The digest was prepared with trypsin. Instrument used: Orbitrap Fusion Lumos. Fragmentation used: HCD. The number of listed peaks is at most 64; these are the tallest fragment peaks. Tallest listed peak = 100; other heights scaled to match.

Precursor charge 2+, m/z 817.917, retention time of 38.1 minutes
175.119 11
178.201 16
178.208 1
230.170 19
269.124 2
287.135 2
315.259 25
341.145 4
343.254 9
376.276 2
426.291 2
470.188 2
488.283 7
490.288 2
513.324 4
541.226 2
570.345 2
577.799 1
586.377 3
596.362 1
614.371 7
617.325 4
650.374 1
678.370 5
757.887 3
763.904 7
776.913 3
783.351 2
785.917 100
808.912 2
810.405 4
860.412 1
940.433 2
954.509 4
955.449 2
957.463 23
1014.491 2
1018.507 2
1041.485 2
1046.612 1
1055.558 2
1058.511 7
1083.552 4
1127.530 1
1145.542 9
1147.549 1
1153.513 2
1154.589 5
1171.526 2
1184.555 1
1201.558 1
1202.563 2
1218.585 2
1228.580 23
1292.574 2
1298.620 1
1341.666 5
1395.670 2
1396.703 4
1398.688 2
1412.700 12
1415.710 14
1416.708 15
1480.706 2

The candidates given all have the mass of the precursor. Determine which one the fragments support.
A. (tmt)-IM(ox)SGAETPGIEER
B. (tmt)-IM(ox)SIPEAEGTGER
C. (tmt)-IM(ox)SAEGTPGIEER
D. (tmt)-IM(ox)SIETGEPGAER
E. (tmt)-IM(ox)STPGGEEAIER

Answer: E
b and y ion matches: 6 for A, 6 for B, 6 for C, 6 for D and 14 for E.

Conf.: 99%
Peak identities: 175.119: y1; 230.170: tag ion; 287.135: y2-NH3; 315.259: a1; 341.145: PGGE internal; 343.254: b1; 426.291: b2-CH4SO; 470.188: PGGEE internal; 488.283: y4; 490.288: b2; 513.324: b3-CH4SO; 541.226: PGGEEA internal; 614.371: b4-CH4SO; 617.325: y5; 650.374: a4; 678.370: b4; 785.917: prec-CH4SO 2+; 808.912: prec-H2O 2+; 860.412: y8; 940.433: y9-NH3; 954.509: b8-CH4SO; 957.463: y9; 1018.507: b8; 1041.485: y10-NH3; 1058.511: y10; 1083.552: b9-CH4SO; 1127.530: y11-H2O; 1145.542: y11; 1147.549: b9; 1154.589: b10-CH4SO; 1218.585: b10; 1228.580: y12-CH4SO; 1292.574: y12